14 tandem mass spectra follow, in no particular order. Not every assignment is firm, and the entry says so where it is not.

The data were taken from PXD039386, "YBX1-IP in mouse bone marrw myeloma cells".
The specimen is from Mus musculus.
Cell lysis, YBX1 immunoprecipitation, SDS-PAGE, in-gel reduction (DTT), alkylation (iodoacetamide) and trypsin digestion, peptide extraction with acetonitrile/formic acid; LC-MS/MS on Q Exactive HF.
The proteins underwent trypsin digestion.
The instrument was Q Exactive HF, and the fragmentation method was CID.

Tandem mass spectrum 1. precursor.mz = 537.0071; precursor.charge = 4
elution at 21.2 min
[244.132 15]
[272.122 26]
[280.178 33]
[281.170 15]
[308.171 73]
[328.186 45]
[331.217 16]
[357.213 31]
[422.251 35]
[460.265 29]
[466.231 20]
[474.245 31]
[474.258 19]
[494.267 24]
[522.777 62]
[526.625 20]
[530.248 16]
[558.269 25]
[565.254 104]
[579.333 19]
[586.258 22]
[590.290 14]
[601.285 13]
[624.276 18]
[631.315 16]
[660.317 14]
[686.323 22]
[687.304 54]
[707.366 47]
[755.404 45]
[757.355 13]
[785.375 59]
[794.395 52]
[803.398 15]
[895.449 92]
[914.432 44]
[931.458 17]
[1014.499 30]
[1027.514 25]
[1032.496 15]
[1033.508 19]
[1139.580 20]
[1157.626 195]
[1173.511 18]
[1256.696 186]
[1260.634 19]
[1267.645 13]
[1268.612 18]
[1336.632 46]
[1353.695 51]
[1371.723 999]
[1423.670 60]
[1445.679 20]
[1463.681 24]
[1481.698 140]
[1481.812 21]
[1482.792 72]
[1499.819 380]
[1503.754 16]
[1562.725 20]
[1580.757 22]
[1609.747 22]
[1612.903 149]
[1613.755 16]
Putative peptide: GHLPC[Carbamidomethyl]VGSASFHTSC[Carbamidomethyl]FRPK 0.90
Mods: carbamidomethylation on C5 and carbamidomethylation on C15
Monoisotopic mass: 2144.0044 Da
Share of listed intensity explained: 18%
Bond coverage: 8 of 18
Fragment matches:
1481.70 y13
565.25 b5
895.45 y7
308.17 b3
794.40 y6
707.37 y5
280.18 a3
1014.50 y8-18
1463.68 y13-18
1580.76 y14
1033.51 y8 M+1
1032.50 y8
660.32 y11-18^2
590.29 y9^2

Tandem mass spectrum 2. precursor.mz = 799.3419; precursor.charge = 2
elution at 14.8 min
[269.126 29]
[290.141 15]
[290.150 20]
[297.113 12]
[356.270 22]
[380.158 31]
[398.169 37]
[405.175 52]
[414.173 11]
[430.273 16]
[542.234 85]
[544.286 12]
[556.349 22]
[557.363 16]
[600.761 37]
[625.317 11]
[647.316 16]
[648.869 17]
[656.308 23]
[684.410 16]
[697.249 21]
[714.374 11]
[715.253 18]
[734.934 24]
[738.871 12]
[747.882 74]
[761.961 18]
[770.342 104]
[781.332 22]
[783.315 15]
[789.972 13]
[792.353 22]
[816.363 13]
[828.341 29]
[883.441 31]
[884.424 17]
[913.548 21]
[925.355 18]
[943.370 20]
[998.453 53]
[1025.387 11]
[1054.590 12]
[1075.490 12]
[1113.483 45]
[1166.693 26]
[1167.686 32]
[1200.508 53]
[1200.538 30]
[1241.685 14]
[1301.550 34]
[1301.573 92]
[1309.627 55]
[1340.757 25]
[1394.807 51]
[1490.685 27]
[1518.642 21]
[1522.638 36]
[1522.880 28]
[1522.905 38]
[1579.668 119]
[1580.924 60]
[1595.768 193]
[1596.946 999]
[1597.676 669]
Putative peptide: AD[Dehydrated]GATSDDLDLHDDR 0.80
Fragment matches:
1597.68 precursor
770.34 y6
542.23 y4
998.45 y8
1200.51 y10
405.18 y3
1113.48 y9
600.76 y10^2
398.17 b5
1301.55 y11
380.16 b5-18
883.44 y7
828.34 b9
697.25 b8-18
290.15 y2
943.37 b10
925.36 b10-18
715.25 b8

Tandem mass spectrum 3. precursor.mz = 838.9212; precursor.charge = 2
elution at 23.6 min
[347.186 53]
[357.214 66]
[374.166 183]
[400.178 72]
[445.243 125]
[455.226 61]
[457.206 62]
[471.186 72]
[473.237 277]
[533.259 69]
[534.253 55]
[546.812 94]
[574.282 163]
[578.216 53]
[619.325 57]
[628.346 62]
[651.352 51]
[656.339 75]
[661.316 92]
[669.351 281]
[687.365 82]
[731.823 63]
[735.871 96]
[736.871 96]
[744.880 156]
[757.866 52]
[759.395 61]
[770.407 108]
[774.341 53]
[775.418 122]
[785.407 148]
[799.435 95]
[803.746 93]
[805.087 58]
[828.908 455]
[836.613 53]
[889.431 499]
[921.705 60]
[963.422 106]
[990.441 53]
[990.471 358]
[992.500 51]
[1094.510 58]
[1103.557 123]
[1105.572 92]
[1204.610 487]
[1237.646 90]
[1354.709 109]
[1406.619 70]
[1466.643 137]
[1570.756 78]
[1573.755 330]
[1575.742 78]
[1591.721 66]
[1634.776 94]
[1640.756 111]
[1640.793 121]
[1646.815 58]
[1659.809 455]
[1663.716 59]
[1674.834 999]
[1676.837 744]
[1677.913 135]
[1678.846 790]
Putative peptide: STQGVTLTDLQE[Carbamidomethyl]AEK 0.60 or STQGVTLTDLQEAE[Carbamidomethyl]K 0.15
Too few site-determining ions to place the modification firmly.
Fragment matches, assuming the first:
1676.84 precursor
889.43 y7
1204.61 y10
990.47 y8
669.35 b7-18
473.24 b5
374.17 b4
574.28 b6
744.88 y13^2
445.24 a5
1103.56 y9
770.41 b8-18
735.87 y13-18^2
661.32 y5
687.37 b7
533.26 y4
455.23 b5-18
347.19 y3

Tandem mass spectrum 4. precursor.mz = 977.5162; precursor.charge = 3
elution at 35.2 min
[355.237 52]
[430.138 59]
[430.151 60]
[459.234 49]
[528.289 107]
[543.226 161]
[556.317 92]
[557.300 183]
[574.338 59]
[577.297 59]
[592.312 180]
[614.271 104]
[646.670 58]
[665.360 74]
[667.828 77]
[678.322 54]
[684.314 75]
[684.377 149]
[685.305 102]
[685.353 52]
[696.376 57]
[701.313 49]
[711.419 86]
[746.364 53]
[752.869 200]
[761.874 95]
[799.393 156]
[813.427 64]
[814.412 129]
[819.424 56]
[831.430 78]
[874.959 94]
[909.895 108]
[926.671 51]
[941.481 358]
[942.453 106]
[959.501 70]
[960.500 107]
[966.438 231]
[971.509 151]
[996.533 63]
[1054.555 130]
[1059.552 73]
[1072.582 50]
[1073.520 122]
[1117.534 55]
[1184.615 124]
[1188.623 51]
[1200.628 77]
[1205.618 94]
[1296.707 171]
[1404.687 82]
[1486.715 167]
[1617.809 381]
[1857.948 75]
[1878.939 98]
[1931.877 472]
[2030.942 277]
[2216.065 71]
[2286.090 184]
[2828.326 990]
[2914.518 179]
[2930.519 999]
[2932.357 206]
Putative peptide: no peptide assigned

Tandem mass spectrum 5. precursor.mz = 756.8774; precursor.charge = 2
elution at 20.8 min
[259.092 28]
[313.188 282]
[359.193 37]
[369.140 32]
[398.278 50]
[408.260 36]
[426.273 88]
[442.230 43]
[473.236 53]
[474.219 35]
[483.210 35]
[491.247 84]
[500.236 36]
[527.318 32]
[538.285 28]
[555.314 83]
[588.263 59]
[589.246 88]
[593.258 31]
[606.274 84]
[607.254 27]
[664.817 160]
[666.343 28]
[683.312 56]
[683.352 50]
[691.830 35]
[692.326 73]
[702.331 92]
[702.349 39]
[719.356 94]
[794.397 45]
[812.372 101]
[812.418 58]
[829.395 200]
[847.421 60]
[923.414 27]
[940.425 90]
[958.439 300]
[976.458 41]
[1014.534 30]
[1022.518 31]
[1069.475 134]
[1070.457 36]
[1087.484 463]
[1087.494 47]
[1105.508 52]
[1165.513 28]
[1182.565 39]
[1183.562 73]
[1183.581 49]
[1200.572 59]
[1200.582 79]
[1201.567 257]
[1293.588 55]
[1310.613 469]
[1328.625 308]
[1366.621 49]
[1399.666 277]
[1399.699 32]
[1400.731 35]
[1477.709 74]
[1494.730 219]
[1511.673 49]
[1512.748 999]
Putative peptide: IAQLEE[Dehydrated]QLDNETK 0.80
Fragment matches:
1512.75 precursor
1310.61 y11-18
1328.63 y11
958.44 y8
313.19 b3
1399.67 y12
829.40 y7-18
664.82 y11^2
1069.48 y9-18
719.36 y6
702.33 y6-17
940.43 y8-18
426.27 b4
589.25 y5-17
491.25 y4
606.27 y5
555.31 b5
1183.56 y10-17
847.42 y7
588.26 y5-18
1200.57 y10
473.24 y4-18
398.28 a4
1087.49 y9
794.40 b7
442.23 internal-AQLE
1182.57 y10-18
359.19 y3-18
1070.46 y9-17
408.26 b4-18
474.22 y4-17
691.83 y12-17^2
527.32 a5
369.14 internal-EE[Dehydrated]Q
1022.52 b9
666.34 b6
538.29 b5-17

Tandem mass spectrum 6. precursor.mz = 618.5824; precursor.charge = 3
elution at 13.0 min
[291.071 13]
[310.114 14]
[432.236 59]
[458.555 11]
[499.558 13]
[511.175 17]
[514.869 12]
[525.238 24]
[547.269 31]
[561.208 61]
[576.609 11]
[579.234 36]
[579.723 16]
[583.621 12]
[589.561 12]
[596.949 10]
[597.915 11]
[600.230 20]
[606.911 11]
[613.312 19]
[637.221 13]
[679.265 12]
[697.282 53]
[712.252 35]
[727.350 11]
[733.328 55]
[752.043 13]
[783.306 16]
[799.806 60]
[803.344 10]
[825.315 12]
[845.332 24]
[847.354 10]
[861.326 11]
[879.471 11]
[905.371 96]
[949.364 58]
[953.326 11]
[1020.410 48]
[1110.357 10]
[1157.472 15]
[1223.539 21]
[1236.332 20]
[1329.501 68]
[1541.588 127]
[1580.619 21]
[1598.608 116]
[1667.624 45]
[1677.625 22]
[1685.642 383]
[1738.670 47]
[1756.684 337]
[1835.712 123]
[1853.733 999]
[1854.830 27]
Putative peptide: PASGPDGDHDGDGEDWAR 0.99
Mods: none
Monoisotopic mass: 1852.7248 Da
Share of listed intensity explained: 83%
Bond coverage: 11 of 17
Fragment matches:
1853.73 precursor
1685.64 y16
1756.68 y17
1541.59 y14
1598.61 y15
905.37 y8
1329.50 y12
561.21 b12^2
799.81 y15^2
432.24 y3
949.36 b10
733.33 y6
697.28 b8
1020.41 y9
1738.67 y17-18
1667.62 y16-18
579.23 y10^2
547.27 y4
525.24 b6
1580.62 y15-18
1157.47 y10
310.11 internal-GDH
637.22 internal-PDGDHD
679.27 b8-18

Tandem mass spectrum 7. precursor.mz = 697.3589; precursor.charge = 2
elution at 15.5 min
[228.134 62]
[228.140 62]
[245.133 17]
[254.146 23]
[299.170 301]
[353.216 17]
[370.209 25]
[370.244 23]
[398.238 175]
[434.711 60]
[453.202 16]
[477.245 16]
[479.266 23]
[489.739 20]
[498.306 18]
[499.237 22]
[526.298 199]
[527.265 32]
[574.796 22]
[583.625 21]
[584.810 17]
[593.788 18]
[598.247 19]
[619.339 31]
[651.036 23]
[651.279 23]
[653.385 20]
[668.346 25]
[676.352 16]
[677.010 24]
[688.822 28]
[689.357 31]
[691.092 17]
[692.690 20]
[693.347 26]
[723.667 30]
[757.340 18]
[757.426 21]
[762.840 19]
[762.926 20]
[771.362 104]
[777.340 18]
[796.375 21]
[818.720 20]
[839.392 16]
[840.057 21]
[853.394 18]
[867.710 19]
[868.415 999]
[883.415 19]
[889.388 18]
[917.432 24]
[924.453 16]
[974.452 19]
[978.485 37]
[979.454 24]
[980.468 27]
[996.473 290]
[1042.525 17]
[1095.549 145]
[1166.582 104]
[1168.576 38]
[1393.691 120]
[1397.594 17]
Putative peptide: [Carbamidomethyl]-VAAVQPPEEGPSR 0.75
Fragment matches:
868.42 y8
299.17 b3
996.47 y9
526.30 b5
398.24 b4
1095.55 y10
1166.58 y11
771.36 y7
228.13 b2
434.71 y8^2
978.49 b9
370.21 internal-AAVQ
979.45 y9-17
370.24 a4
489.74 y9-18^2
498.31 a5

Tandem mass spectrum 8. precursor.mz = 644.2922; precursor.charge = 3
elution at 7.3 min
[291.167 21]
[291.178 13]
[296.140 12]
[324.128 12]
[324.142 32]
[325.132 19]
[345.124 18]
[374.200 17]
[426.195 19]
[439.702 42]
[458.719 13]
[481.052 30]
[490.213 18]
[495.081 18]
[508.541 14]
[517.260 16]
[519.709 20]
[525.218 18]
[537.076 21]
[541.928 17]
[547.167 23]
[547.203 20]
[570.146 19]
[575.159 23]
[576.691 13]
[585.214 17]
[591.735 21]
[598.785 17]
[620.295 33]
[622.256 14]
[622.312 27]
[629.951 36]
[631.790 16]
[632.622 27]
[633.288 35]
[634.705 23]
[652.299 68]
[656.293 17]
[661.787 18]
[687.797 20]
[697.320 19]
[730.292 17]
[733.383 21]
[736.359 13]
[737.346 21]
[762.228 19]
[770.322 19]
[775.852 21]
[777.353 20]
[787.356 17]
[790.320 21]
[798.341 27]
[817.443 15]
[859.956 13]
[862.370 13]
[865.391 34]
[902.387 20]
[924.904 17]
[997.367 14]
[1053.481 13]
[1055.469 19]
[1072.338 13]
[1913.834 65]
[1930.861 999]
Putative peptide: H[Carbamidomethyl]EAEKPETSENTETSGK 0.20 or [Carbamidomethyl]-HEAEKPETSENTETSGK 0.10 or HE[Carbamidomethyl]AEKPETSENTETSGK 0.05
Too few site-determining ions to place the modification firmly.
Fragment matches, assuming the first:
1930.86 precursor
652.30 b5
439.70 b7^2
865.39 y8
622.31 y6
291.17 y3
770.32 b13^2
374.20 y4-18
736.36 y7
1053.48 y10
296.14 a2
324.13 b2

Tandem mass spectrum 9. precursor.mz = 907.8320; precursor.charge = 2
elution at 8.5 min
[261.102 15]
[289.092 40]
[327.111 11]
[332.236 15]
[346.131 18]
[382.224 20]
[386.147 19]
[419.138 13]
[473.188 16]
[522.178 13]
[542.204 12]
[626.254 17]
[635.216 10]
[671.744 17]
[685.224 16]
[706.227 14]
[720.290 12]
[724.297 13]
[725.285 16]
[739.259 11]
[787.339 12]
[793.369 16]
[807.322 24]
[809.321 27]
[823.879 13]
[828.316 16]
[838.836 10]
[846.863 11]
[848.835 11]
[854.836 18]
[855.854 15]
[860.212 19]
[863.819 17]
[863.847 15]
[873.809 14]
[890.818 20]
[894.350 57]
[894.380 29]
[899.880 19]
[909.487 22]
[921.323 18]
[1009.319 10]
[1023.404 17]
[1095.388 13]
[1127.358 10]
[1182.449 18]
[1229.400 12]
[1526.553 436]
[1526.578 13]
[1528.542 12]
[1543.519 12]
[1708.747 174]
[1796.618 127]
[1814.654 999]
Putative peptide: C[Carbamidomethyl]QPSC[Carbamidomethyl]C[Carbamidomethyl]QSSC[Carbamidomethyl]C[Carbamidomethyl]QPR 0.99
Mods: carbamidomethylation on C1, carbamidomethylation on C5, carbamidomethylation on C6, carbamidomethylation on C10 and carbamidomethylation on C11
Monoisotopic mass: 1813.6423 Da
Share of listed intensity explained: 64%
Bond coverage: 7 of 13
Fragment matches:
1814.65 precursor
1526.55 y12
894.35 y7
289.09 b2
807.32 y6
386.15 b3
1182.45 y9
671.74 y10^2
473.19 b4
261.10 a2
720.29 y5

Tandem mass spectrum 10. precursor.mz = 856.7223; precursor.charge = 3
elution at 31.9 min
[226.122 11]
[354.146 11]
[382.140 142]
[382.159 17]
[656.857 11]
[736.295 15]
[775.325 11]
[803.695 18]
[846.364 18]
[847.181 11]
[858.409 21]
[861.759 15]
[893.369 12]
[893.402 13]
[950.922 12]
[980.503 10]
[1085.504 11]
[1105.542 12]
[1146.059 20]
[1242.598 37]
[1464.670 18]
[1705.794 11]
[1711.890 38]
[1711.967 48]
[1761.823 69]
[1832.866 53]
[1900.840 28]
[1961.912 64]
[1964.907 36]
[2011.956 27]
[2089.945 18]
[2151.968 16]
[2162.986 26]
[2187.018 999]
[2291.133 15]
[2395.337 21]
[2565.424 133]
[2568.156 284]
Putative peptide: YW[Dioxidation]PQEAGEYAVHVLC[Carbamidomethyl]NSEDIR 0.40
Fragment matches:
2187.02 y19
2568.16 precursor
382.14 b2
1761.82 y15
1961.91 y17
1832.87 y16
1242.60 y10
2089.95 y18
736.30 b5
893.37 y7
1105.54 y9
354.15 a2
1085.50 y19-17^2

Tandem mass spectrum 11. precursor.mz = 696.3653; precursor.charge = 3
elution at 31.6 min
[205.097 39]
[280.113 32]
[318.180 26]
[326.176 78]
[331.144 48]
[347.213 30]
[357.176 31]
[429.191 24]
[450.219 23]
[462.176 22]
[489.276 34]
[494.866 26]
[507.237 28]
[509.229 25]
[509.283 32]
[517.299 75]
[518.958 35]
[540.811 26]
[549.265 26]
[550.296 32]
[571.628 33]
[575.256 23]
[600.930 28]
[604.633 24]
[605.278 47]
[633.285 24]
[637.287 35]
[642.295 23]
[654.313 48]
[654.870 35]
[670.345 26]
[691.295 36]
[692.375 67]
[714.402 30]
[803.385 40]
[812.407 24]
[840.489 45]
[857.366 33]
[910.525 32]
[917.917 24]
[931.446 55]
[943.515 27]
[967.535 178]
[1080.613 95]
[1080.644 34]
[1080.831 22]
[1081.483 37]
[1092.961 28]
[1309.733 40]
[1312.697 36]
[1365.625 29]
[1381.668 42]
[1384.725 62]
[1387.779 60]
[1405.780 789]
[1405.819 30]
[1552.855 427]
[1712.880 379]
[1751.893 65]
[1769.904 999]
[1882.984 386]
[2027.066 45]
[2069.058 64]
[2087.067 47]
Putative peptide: GFLGC[Carbamidomethyl]FPDIIGAH[Carbamidomethyl]KGAIEK 0.45 or GFLGC[Carbamidomethyl]FPDIIGAHK[Carbamidomethyl]GAIEK 0.25
Too few site-determining ions to place the modification firmly.
Fragment matches, assuming the first:
1769.90 y16
1405.78 y13
1552.86 y14
1882.98 y17
1712.88 y15
967.54 y9
1080.61 y10
517.30 y5
1751.89 y16-18
1387.78 y13-18
331.14 internal-LGC[Carbamidomethyl]
2087.07 precursor
205.10 b2
654.87 y12^2
318.18 b3
540.81 y10^2

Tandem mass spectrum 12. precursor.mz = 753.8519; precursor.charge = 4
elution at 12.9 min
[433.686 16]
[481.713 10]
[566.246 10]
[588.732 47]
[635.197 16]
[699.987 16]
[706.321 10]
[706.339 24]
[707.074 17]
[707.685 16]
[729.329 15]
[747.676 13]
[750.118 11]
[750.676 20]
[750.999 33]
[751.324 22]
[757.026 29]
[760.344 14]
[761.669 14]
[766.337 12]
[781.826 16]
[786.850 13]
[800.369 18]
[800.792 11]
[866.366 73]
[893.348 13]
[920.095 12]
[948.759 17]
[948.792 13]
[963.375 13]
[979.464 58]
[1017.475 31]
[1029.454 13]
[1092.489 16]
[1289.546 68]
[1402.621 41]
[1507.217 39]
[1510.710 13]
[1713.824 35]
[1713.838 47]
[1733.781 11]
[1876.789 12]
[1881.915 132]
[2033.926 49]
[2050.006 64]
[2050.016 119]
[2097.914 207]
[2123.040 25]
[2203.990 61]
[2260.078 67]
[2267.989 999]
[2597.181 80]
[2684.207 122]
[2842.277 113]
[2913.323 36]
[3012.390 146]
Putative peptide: VASASGGSC[Carbamidomethyl]DAPAPAPFNHRPGSH[Carbamidomethyl]LDSHR 0.10 or VASASGGSC[Carbamidomethyl]DAPAPAPFNHRPGSHLDSH[Carbamidomethyl]R 0.10 or VASASGGSC[Carbamidomethyl]DAPAPAPFNH[Carbamidomethyl]RPGSHLDSHR 0.10
Too few site-determining ions to place the modification firmly.
Fragment matches, assuming the first:
3012.39 precursor
1881.92 y16
2684.21 y25
2050.02 y18
2842.28 y27
2597.18 y24
1713.84 y14
2913.32 y28
800.37 y13-17^2
707.69 y19^3
963.38 b11

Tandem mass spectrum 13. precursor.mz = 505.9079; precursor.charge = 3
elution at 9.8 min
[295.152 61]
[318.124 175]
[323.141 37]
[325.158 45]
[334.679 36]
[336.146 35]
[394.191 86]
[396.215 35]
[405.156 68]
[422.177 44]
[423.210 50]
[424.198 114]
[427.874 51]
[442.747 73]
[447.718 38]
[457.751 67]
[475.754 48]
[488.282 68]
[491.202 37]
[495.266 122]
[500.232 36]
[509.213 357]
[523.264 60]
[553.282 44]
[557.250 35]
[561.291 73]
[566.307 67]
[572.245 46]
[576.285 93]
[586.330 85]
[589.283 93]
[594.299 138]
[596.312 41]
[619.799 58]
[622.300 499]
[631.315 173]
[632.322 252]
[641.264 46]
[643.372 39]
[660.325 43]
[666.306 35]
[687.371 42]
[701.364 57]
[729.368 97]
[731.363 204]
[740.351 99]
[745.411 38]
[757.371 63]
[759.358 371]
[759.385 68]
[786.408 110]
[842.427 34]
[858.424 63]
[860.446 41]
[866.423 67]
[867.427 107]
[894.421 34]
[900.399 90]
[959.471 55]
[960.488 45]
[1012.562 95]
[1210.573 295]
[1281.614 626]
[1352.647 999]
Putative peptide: not identified

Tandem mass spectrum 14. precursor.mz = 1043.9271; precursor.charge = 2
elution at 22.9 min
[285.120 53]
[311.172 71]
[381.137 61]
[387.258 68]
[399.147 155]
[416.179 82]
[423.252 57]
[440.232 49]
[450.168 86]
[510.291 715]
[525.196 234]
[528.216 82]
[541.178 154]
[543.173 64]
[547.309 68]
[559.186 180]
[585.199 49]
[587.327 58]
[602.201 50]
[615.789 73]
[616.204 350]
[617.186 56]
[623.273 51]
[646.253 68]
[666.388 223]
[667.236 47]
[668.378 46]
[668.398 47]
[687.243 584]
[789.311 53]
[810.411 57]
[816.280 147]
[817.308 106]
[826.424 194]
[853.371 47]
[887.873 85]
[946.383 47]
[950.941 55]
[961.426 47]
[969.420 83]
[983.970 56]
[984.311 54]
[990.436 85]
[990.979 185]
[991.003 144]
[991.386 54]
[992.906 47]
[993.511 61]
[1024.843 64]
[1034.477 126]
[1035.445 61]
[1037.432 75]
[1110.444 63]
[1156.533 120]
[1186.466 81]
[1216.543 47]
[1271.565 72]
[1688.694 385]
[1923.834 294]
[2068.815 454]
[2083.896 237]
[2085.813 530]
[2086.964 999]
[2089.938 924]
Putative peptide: [Glu->pyro-Glu]-EGETC[Carbamidomethyl]GAEDNDTC[Carbamidomethyl]GVSLYK 0.75
Fragment matches:
510.29 y4
687.24 b7
1688.69 y15
616.20 b6
666.39 y6
826.42 y7
559.19 b5
399.15 b4
541.18 b5-18
816.28 b8
1156.53 y10
1271.57 y11
381.14 b4-18